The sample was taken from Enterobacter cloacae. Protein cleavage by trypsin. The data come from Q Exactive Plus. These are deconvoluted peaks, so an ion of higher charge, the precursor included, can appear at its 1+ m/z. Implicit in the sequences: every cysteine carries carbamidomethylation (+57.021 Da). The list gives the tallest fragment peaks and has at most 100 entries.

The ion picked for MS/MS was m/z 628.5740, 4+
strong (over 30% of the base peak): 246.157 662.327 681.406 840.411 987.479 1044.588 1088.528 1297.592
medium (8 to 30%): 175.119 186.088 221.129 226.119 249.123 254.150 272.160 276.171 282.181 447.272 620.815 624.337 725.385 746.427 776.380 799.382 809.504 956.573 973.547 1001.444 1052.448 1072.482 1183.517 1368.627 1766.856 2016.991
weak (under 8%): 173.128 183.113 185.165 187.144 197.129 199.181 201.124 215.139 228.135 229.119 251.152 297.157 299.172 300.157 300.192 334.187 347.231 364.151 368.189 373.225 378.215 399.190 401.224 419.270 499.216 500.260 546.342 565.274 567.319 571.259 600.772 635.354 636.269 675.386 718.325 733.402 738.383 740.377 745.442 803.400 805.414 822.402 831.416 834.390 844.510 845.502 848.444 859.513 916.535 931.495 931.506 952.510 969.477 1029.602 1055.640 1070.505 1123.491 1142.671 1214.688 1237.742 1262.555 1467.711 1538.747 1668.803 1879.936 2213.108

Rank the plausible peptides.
{"GQLPVHLVEAVAPQASDHPGFDAR": 0.99}

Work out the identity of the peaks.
[(175.12, "y1"), (186.09, "b2"), (246.16, "y2"), (297.16, "internal-APQ"), (299.17, "b3"), (300.16, "internal-VEA"), (334.19, "internal-PVH"), (373.23, "b7^2"), (378.22, "b4-H2O"), (447.27, "internal-LPVH"), (499.22, "internal-PQASD"), (546.34, "internal-PVHLV"), (565.27, "y5"), (600.77, "y11^2"), (662.33, "y6"), (675.39, "internal-PVHLVE"), (738.38, "y21^3"), (745.44, "b7"), (799.38, "y7"), (834.39, "y16^2"), (844.51, "b8"), (848.44, "b17-NH3^2"), (973.55, "b9"), (1001.44, "y9"), (1044.59, "b10"), (1072.48, "y10"), (1183.52, "y11-NH3"), (1214.69, "b12"), (1297.59, "y12"), (1368.63, "y13"), (1467.71, "y14"), (1538.75, "y15"), (1766.86, "y17"), (1879.94, "y18"), (2016.99, "y19"), (2213.11, "y21")]

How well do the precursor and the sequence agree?
The computed m/z is 628.5739; the error is therefore +0.1 ppm.

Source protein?
2-octaprenyl-6-methoxyphenyl hydroxylase (ubiH, A0A7H8UD48), residues 25 to 48.

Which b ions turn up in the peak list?
b2, b3, b7, b8, b9, b10 and b12.